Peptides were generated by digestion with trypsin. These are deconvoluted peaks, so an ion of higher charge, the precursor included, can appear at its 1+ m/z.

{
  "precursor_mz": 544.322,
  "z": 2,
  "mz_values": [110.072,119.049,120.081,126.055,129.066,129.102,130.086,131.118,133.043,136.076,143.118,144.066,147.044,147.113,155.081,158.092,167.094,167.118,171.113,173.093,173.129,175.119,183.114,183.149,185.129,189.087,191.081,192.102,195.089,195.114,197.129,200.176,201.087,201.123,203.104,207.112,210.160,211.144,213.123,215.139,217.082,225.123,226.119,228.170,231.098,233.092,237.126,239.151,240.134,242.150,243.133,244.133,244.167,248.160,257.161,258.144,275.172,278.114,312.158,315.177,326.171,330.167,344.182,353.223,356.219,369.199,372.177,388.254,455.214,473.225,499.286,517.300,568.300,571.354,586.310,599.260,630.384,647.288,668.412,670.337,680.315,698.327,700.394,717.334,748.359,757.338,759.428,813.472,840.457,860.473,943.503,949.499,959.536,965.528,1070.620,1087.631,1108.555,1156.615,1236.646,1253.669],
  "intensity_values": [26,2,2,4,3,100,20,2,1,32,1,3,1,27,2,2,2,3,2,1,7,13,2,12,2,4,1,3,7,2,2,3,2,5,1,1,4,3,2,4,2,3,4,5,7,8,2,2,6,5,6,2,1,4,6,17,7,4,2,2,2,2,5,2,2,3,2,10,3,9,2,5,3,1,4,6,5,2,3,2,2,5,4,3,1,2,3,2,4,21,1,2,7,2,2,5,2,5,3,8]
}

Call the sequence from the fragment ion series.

Precursor m/z 544.322 at 2+ works out to 1086.629 Da neutral mass.

y series, read from the C-terminus, starting from water plus a proton (19.018):
y1 147.113: +128.095 = K
y2 275.172: +128.059 = Q
y3 388.254: +113.082 = L/I
y4 517.300: +129.046 = E
y5 630.384: +113.084 = L/I
y6 759.428: +129.044 = E
y7 860.473: +101.045 = T
y8 959.536: +99.063 = V
From: last y ion; to: whole peptide (MH+); difference: 128.10 = K

Reading the b ions from the N-terminus, with a proton (1.007) as the start:
b2 228.170: +227.163 = possibly K + V (order not shown)
b(n) 571.354: +343.184 = a gap that this step does not resolve
b(n) 700.394: +129.040 = E
b(n) 813.472: +113.078 = L/I
Remaining mass between the last b ion and MH+ - H2O: 256.15 = possibly K + Q (order not shown)

This spectrum was matched to KVTEIELQK, which has a computed mass of 1086.628 Da. The mass differences alone cannot distinguish L from I.

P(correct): 99%
Annotation:
  129.102 y(1)-H2O
  130.086 y(1)-NH3
  147.113 y(1)
  200.176 a(2)
  210.160 b(2)-H2O
  211.144 b(2)-NH3
  228.170 b(2)
  257.161 y(2)-H2O
  258.144 y(2)-NH3
  275.172 y(2)
  312.158 internal VTE-H2O
  326.171 internal TEI-H2O
  330.167 internal VTE
  344.182 internal TEI
  356.219 internal IEL
  372.177 internal EIE
  388.254 y(3)
  473.225 internal TEIE
  499.286 y(4)-H2O
  517.300 y(4)
  571.354 b(5)
  630.384 y(5)
  700.394 b(6)
  759.428 y(6)
  813.472 b(7)
  860.473 y(7)
  959.536 y(8)
  1087.631 parent